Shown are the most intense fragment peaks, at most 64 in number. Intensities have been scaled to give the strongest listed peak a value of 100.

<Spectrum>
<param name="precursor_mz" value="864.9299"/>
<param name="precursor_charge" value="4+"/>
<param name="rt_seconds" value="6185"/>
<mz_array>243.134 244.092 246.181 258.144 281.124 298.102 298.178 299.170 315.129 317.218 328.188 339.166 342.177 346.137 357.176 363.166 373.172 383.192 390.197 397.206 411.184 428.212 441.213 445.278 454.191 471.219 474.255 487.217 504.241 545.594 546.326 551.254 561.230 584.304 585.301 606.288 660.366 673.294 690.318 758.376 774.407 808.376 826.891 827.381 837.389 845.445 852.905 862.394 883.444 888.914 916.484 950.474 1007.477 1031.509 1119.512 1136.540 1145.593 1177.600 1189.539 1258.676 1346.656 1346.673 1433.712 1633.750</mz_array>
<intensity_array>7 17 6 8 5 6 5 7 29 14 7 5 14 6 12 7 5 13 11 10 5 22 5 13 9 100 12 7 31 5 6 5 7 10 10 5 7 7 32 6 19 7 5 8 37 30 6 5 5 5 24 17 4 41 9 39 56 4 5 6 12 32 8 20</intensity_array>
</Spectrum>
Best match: QAYSEGKLEEAFGTGTAAVISPIGELFWNNEK (fairly confident)
PTMs: none
Chemical formula: C156H234N38O51
Bond coverage: 9 of 31
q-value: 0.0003
Protein's organism: Priestia megaterium
Observed mass: 3455.690 Da
Peak annotations:
258.144	y2-18
298.178	int. ISP
346.137	b3-17
363.166	b3
373.172	y3-17
390.197	y3
397.206	int. PIGE
487.217	y4-17
504.241	y4
561.230	b5-18
673.294	y5-17
690.318	y5
837.389	y6
862.394	b17-17(2+)
950.474	y7
1119.512	y9-17
1136.540	y9
1189.539	b11-17
1346.673	y11
1433.712	y12

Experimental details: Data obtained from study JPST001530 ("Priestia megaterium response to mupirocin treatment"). The material is from Priestia megaterium NBRC 15308 = ATCC 14581. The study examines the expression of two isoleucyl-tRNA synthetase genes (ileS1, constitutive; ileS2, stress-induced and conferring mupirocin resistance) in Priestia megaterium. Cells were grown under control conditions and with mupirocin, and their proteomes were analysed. Sample conditions: strain: NBRC 15308 (ATCC 14581). Proteolytic enzyme: trypsin. The measurements were made on Q Exactive.